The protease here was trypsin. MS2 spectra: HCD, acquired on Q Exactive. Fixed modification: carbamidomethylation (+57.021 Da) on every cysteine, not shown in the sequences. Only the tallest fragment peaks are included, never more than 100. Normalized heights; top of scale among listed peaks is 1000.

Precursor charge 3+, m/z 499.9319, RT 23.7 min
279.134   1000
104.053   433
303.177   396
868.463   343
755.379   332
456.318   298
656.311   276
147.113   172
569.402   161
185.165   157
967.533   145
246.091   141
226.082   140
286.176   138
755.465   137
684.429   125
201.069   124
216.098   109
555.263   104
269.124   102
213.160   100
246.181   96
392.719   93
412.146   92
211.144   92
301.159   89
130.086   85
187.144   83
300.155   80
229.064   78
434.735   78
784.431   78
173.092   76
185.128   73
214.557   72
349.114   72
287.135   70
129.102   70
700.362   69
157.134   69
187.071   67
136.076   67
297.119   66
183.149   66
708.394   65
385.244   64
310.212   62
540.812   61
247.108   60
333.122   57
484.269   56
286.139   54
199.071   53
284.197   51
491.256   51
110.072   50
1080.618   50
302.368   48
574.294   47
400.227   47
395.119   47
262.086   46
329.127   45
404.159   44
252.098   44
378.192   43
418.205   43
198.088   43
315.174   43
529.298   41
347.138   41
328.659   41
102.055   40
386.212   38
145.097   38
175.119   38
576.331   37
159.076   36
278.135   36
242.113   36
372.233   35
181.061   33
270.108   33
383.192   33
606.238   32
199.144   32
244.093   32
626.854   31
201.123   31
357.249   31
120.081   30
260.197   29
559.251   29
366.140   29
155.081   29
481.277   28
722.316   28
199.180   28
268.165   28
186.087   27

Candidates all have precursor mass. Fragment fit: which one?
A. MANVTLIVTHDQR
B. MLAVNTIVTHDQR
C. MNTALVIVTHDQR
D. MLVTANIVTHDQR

C. b and y ions matched: 11 for A, 11 for B, 19 for C and 11 for D.

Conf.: 99%
Peak labels: 104.053 imm(M), 110.072 imm(H), 175.119 y1, 229.064 b2-NH3, 246.091 b2, 268.165 int TAL-H2O, 269.124 int NTA-H2O, 278.135 y4++, 284.197 int ALV, 286.176 int TAL, 287.135 int NTA, 303.177 y2, 328.659 y5++, 329.127 b3-H2O, 347.138 b3, 378.192 y6++, 385.244 int TALV, 418.205 y3, 434.735 y7++, 484.269 y8++, 540.812 y9++, 555.263 y4, 576.331 y10++, 626.854 y11++, 656.311 y5, 755.379 y6, 868.463 y7, 967.533 y8, 1080.618 y9